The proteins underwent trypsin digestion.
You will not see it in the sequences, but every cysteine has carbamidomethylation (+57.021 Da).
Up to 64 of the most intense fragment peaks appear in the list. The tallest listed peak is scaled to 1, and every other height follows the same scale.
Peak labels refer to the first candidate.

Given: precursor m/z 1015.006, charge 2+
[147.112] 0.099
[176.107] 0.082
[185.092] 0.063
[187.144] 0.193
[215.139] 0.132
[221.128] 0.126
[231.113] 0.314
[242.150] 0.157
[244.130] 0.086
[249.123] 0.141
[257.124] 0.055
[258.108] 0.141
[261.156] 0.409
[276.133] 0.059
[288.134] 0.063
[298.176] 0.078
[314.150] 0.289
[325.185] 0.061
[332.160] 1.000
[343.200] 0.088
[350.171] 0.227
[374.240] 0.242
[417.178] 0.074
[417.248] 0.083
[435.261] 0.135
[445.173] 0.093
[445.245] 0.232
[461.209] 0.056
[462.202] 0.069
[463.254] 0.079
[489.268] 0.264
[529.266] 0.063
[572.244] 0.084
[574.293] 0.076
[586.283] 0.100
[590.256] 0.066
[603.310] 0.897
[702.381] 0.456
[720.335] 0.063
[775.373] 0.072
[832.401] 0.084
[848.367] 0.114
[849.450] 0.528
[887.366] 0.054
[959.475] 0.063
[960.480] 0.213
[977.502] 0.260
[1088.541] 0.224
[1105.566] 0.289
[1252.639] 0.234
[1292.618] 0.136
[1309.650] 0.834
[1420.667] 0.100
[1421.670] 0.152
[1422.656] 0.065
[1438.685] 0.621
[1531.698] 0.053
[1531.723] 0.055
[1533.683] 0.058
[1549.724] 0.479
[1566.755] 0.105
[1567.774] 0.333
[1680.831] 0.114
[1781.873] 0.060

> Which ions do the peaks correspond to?
| m/z | ion |
|---|---|
| 147.112 | y1 |
| 187.144 | int. TL-CO |
| 215.139 | int. TL |
| 221.128 | a2 |
| 231.113 | b2-H2O |
| 242.150 | int. LQ |
| 244.130 | y2-NH3 |
| 249.123 | b2 |
| 257.124 | int. QQ |
| 258.108 | int. QE |
| 261.156 | y2 |
| 276.133 | int. FQ |
| 325.185 | int. TLQ-H2O |
| 332.160 | b3-H2O |
| 343.200 | int. TLQ |
| 350.171 | b3 |
| 374.240 | y3 |
| 435.261 | a4 |
| 445.245 | b4-H2O |
| 462.202 | int. QEGF |
| 463.254 | b4 |
| 489.268 | y4 |
| 574.293 | b5-NH3 |
| 586.283 | y5-NH3 |
| 603.310 | y5 |
| 702.381 | y6 |
| 775.373 | y13-NH3++ |
| 849.450 | y7 |
| 960.480 | y8-NH3 |
| 977.502 | y8 |
| 1088.541 | y9-NH3 |
| 1105.566 | y9 |
| 1252.639 | y10 |
| 1292.618 | y11-NH3 |
| 1309.650 | y11 |
| 1420.667 | y12-H2O |
| 1421.670 | y12-NH3 |
| 1438.685 | y12 |
| 1549.724 | y13-NH3 |
| 1566.755 | y13 |

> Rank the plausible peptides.
FTTLQEGFQQFVNDLNK
ID confidence: 0.99
Next best: none